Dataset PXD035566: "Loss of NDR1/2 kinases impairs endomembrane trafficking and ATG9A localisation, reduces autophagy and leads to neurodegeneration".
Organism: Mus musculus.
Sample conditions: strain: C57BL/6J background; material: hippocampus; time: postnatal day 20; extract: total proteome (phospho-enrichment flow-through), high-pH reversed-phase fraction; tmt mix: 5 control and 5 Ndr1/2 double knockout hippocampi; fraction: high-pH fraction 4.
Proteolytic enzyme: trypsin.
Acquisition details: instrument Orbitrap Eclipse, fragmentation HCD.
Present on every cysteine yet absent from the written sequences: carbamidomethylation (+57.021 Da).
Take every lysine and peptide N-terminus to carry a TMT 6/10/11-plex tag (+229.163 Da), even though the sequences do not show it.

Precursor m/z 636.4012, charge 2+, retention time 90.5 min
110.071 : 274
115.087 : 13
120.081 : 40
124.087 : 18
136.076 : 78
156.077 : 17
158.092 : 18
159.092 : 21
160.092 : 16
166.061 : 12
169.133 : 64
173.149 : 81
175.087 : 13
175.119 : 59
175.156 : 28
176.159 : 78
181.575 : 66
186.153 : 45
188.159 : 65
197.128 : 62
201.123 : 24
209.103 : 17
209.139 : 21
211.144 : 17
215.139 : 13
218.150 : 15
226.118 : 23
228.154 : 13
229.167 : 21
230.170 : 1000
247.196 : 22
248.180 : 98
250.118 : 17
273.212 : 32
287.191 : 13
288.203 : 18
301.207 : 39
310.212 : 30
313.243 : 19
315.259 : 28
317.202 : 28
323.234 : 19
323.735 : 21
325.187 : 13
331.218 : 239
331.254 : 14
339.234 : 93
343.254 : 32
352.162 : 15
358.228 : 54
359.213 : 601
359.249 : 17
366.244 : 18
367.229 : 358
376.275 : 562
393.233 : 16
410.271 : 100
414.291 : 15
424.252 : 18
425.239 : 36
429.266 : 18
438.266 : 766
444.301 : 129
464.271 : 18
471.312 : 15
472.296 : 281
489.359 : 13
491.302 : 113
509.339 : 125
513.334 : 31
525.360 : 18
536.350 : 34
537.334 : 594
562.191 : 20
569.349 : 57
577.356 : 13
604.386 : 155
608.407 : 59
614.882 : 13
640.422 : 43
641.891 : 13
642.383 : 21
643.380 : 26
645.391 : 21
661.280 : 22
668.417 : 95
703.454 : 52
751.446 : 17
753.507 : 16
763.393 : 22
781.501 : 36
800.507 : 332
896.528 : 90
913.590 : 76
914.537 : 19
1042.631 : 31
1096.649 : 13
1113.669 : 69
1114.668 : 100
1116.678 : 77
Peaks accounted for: 376.275 y1 | 491.302 y2 | 604.386 y3 | 703.454 y4 | 800.507 y5 | 913.590 y6 | 359.213 b1 | 472.296 b2 | 569.349 b3 | 668.417 b4 | 781.501 b5 | 896.528 b6 | 359.249 y1-NH3 | 331.218 a1 | 444.301 a2 | 640.422 a4 | 753.507 a5 | 310.212 int LPV | 425.239 int PVLD | 230.170 tag ion
Leading candidate: Q[Deamidated]LPVLDK
Reliability: 99%
Lower-ranked matches: none in contention
Modified residues: deamidation on Q1
Molecular formula: C53[13C]8H104N10[15N]2O16
Intensity explained: 47%
Bond coverage: 6 of 6
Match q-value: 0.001
Residues the ladder does not order: none